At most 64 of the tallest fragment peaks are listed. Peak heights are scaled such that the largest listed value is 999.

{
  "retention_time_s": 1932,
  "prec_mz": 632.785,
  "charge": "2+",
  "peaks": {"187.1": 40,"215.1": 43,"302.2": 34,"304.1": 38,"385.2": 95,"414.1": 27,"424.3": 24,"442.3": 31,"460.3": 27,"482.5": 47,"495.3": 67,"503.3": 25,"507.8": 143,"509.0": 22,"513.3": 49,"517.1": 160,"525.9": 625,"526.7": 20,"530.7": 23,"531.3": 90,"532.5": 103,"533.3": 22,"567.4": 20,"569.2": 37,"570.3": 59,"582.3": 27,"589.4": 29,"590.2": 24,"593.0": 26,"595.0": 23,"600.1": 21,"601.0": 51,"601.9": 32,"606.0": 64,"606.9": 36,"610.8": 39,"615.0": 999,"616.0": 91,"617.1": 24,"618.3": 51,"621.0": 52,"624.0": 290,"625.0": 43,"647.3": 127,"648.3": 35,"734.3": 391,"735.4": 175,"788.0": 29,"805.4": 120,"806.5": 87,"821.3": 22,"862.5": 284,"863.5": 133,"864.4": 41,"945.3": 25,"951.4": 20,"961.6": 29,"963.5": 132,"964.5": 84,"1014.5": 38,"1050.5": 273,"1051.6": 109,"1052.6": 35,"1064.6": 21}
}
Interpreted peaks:
y2 +ER 304.1
y4 +DL 532.5
y5 +N[Deamidated] 647.3
y6 +S 734.3
y7 +A 805.4
y8 +G 862.5
y9 +T 963.5
y10 +S 1050.5
y10++ 525.9
b2 +DV 215.1
b3 +S 302.2
b5 +TG 460.3
b6 +A 531.3
b7 +S 618.3
b10 +N[Deamidated]DL 961.6
b4-H2O 385.2
b5-H2O 442.3
b6-H2O 513.3
a2 187.1
a6 503.3
p-H2O++ 624.0
y5 isotope 648.3
y6 isotope 735.4
y8 isotope 863.5
y9 isotope 964.5
y10 isotope 1051.6
Match: DVSTGASN[Deamidated]DLER
Conf.: fairly high, 90%
Elemental formula: C49H81N15O24
Theoretical neutral mass: 1263.5579 Da
Matched intensity: 57%
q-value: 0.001
Measured neutral mass: 1263.555 Da

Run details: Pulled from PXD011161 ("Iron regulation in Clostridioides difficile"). Source species: Clostridioides difficile 050-P50-2011. The sample: material: cells (cytoplasmic proteome); genotype: wild type; treatment: high iron; dose: 15 µM iron; time: exponential growth phase; medium: Clostridium difficile minimal medium (CDMM). Protease for the digest: trypsin. Spectra from LTQ Orbitrap Elite, fragmentation method CID. The fragment scans are low resolution (about ±0.5 m/z).